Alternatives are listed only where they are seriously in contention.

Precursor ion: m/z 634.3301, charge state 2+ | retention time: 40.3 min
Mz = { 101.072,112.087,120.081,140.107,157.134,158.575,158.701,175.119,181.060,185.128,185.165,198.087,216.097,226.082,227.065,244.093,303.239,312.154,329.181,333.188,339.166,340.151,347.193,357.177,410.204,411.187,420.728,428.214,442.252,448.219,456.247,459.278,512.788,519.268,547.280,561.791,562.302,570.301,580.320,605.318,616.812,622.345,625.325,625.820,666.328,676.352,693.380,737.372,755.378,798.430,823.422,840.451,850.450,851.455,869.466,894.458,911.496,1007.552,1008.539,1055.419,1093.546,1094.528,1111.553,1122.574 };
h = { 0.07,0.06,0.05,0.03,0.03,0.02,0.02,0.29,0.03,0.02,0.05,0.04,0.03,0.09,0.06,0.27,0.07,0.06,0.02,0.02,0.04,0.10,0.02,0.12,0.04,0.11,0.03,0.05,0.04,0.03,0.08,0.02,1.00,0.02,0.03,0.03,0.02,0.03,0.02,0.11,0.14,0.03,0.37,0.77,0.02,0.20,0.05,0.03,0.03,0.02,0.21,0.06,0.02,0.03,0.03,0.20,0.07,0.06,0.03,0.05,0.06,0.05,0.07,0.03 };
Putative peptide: QDIAFAYQRR [0.99]
Modified residues: none
Formula: C56H86N18O16
Monoisotopic mass: 1266.6469 Da
Share of listed intensity explained: 83%
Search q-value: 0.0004
Species: Homo sapiens
Matched peaks: 175.119: y1, 459.278: y3, 622.345: y4, 693.380: y5, 347.193: y5^2, 840.451: y6, 420.728: y6^2, 456.247: y7^2, 512.788: y8^2, 570.301: y9^2, 244.093: b2, 357.177: b3, 428.214: b4, 1093.546: b9, 547.280: b9^2, 442.252: y3-NH3, 605.318: y4-NH3, 676.352: y5-NH3, 823.422: y6-NH3, 894.458: y7-NH3, 1007.552: y8-NH3, 1122.574: y9-NH3, 561.791: y9-NH3^2, 226.082: b2-H2O, 227.065: b2-NH3, 339.166: b3-H2O, 340.151: b3-NH3, 410.204: b4-H2O, 411.187: b4-NH3, 101.072: a1, 216.097: a2, 329.181: a3, 625.325: precursor-H2O^2, 625.820: precursor-NH3^2, 157.134: int. IA-CO, 185.128: int. IA, 519.268: int. AYQR, 112.087: imm R-NH3, 120.081: imm F

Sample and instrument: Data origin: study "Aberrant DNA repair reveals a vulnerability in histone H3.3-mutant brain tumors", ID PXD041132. Taxon: Homo sapiens. Sample conditions: strain: U2OS; material: cells (histone gel bands from total extract). Digestion enzyme: trypsin. Spectra were recorded on Q Exactive HF using HCD fragmentation.